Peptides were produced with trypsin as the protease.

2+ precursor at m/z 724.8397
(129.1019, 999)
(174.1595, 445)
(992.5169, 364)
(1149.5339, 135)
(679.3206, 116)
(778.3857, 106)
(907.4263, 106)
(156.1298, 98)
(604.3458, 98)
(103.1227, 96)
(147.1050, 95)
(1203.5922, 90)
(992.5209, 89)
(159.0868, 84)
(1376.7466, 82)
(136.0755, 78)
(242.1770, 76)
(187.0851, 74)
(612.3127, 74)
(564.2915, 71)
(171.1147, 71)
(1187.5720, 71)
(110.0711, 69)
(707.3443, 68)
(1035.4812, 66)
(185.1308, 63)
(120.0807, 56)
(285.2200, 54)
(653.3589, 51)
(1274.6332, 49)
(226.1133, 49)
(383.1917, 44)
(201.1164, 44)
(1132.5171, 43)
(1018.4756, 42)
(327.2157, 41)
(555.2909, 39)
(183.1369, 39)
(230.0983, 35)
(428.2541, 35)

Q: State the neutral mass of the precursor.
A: In daltons, 1447.665, from (m/z − 1.00728) × 2.

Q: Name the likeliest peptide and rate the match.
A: {"DAINQEVDQFNR": "high"}

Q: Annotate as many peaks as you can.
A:
y4 564.29
y5 679.32
y6 778.39
y7 907.43
y8 1035.48
y9 1149.53
y8-NH3 1018.48
y9-NH3 1132.52
F immonium 120.08

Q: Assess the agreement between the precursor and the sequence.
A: m/z calculated: 724.8419. Resulting error: -3.0 ppm.

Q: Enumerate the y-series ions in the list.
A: y4, y5, y6, y7, y8 and y9.

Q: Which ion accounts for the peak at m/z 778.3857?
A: The signal at m/z 778.3857 corresponds to y6, namely the last 6 residues (VDQFNR), charge 1+.